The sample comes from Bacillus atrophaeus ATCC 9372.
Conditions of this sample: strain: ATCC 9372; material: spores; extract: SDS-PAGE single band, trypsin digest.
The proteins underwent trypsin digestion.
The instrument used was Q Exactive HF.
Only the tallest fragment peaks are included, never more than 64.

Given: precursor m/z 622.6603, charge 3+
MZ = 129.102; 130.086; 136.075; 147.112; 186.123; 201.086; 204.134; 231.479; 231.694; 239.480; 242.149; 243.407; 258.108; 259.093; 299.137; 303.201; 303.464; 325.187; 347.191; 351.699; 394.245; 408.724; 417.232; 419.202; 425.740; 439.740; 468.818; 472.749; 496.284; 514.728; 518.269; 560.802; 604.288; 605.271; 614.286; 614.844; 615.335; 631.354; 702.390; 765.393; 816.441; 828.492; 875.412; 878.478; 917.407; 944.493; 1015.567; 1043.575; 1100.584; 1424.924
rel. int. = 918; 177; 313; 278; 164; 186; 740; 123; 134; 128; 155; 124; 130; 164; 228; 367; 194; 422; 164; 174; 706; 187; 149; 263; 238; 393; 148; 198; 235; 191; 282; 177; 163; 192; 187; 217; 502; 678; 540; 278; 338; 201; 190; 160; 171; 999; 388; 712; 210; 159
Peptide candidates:
1. KLQHEELLEAAEQKEA (0.90)
Formula: C80H132N22O29
Monoisotopic mass: 1864.9531 Da
Error: +3.2 ppm
Cleavages seen: 6 of 15
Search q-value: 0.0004
Source protein: Transporter or sensor (BATR1942_02405, A0ABM5LUU9)
Protein positions: 429-444
Neutral mass: 1864.959 Da
Stretches of unproven order: K1-E6, E12-Q13, K14-A16
Ion assignments: 201.09 is y2-H2O, 347.19 is y3, 439.74 is b7 2+, 496.28 is b8 2+, 560.80 is b9 2+, 604.29 is y5, 765.39 is b6, 875.41 is y8, 878.48 is b7